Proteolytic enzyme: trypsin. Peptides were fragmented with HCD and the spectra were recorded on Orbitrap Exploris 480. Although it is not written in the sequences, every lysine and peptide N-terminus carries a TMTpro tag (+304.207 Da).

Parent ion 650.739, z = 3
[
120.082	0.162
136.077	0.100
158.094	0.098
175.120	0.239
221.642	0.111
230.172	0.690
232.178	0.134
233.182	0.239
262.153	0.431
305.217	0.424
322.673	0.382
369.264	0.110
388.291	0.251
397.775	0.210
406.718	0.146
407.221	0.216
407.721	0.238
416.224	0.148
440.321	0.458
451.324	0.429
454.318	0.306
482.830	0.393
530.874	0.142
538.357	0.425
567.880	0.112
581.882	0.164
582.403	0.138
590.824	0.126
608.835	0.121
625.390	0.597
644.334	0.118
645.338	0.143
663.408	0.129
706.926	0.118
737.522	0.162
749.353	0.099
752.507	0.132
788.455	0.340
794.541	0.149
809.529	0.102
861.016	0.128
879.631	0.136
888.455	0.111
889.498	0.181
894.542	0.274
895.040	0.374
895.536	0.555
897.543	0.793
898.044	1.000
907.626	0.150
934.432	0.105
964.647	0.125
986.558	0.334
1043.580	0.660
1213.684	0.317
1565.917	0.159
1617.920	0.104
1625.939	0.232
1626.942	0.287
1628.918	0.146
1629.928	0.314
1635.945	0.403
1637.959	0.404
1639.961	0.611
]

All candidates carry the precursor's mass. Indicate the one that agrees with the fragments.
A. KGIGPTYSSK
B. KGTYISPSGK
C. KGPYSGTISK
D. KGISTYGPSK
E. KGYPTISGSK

The peptide is KGIGPTYSSK (A). Looking at matched b and y ions, we get 19 for A, 6 for B, 8 for C, 11 for D and 8 for E.

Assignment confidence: 99%
Annotation: 136.08 is immonium Y, 305.22 is tag ion, 369.26 is b1²⁺, 397.78 is b2²⁺, 451.32 is y1, 454.32 is b3²⁺, 482.83 is b4²⁺, 538.36 is y2, 581.88 is b6²⁺, 625.39 is y3, 663.41 is b7²⁺, 706.93 is b8²⁺, 737.52 is b1, 788.46 is y4, 794.54 is b2, 879.63 is a3, 889.50 is y5, 907.63 is b3, 964.65 is b4, 986.56 is y6, 1043.58 is y7, 1213.68 is y9